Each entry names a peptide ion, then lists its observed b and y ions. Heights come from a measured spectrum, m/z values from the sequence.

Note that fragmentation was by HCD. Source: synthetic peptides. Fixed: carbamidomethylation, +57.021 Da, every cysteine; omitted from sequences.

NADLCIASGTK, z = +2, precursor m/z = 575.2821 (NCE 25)
147.113 5 y1
186.087 72 b2
248.160 2 y2
301.114 32 b3
305.182 7 y3
368.687 2 y7(2+)
392.214 17 y4
414.198 13 b4
425.229 5 y8(2+)
463.251 25 y5
482.742 2 y9(2+)
518.261 10 y10(2+)
574.229 5 b5
576.335 26 y6
687.313 3 b6
736.366 69 y7
758.350 2 b7
849.450 41 y8
964.477 100 y9
1035.514 7 y10

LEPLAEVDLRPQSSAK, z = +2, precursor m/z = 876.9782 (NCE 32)
147.113 6 y1
218.150 4 y2
243.134 18 b2
305.182 3 y3
340.187 7 b3
392.214 4 y4
443.759 2 y8(2+)
453.271 3 b4
524.308 5 b5
550.807 2 y10(2+)
615.328 2 y11(2+)
617.325 14 y6
650.846 13 y12(2+)
653.350 2 b6
707.388 8 y13(2+)
755.915 100 y14(2+)
773.426 8 y7
820.436 4 y15(2+)
886.510 36 y8
1001.537 19 y9
1100.606 15 y10
1136.631 4 b10
1229.648 18 y11
1300.686 24 y12
1413.770 6 y13
1510.822 12 y14

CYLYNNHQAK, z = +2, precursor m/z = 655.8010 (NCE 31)
147.113 7 y1
218.150 12 y2
324.101 100 b2
346.208 10 y3
437.185 48 b3
483.267 18 y4
494.254 7 y8(2+)
597.310 12 y5
711.353 56 y6
874.417 81 y7
987.501 87 y8

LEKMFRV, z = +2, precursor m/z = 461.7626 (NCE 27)
118.086 4 y1
243.134 26 b2
274.187 3 y2
340.699 60 y5(2+)
371.229 3 b3
403.223 8 b6(2+)
405.221 24 y6(2+)
421.256 20 y3
502.269 6 b4
552.296 62 y4
680.391 100 y5
809.434 26 y6

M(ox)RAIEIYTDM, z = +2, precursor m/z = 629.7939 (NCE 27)
150.058 27 y1
265.085 45 y2
309.157 3 b5(2+)
365.699 6 b6(2+)
366.133 17 y3
375.181 3 b3
447.231 9 b7(2+)
488.265 8 b4
497.755 10 b8(2+)
529.196 9 y4
555.268 3 b9(2+)
617.308 39 b5
730.392 100 b6
893.455 56 b7
994.503 33 b8
1109.530 20 b9

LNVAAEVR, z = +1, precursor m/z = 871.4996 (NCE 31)
175.119 83 y1
228.134 34 b2
274.187 100 y2
327.203 25 b3
398.240 23 b4
469.277 22 b5
598.320 34 b6

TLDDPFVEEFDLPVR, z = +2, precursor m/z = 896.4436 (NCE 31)
175.119 14 y1
215.139 82 b2
274.187 2 y2
330.166 32 b3
371.240 78 y3
445.193 40 b4
484.324 90 y4
542.246 9 b5
599.351 20 y5
674.351 44 y11(2+)
689.314 13 b6
731.864 2 y12(2+)
746.420 31 y6
788.383 12 b7
789.378 3 y13(2+)
875.462 41 y7
917.425 4 b8
1004.505 100 y8
1046.468 2 b9
1103.573 50 y9
1250.642 25 y10
1347.694 87 y11
1462.721 13 y12
1577.748 26 y13

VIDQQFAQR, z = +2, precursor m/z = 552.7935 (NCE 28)
175.119 7 y1
213.160 33 b2
303.178 7 y2
328.187 7 b3
374.215 19 y3
446.717 4 y7(2+)
456.245 11 b4
503.259 11 y8(2+)
521.283 26 y4
649.342 22 y5
777.400 19 y6
892.427 100 y7
1005.511 7 y8

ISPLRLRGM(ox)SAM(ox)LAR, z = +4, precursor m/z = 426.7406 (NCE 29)
175.119 6 y1
201.123 9 b2
246.156 5 y2
359.240 9 y3
501.946 68 y13(3+)
506.276 7 y4
530.957 100 y14(3+)
564.321 5 b10(2+)
599.840 5 b11(2+)
673.358 2 b12(2+)

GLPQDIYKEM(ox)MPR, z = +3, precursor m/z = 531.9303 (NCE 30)
171.113 21 b2
175.119 23 y1
272.172 11 y2
403.212 8 y3
404.196 13 y6(2+)
485.728 23 y7(2+)
542.270 15 y8(2+)
550.248 9 y4
599.783 55 y9(2+)
663.813 45 y10(2+)
679.290 23 y5
712.339 100 y11(2+)
807.385 17 y6
970.448 17 y7
1083.533 4 y8
1198.559 9 y9

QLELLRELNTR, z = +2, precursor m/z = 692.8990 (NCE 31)
175.119 67 y1
503.294 67 y4
507.806 100 y8(2+)
632.336 33 y5

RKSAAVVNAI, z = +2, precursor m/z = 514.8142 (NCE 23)
132.102 1 y1
203.139 4 y2
317.182 4 y3
356.727 2 b7(2+)
413.748 9 b8(2+)
416.250 2 y4
449.267 27 b9(2+)
514.310 2 b5
515.319 100 y5
613.378 6 b6
712.446 12 b7
826.489 5 b8
897.526 2 b9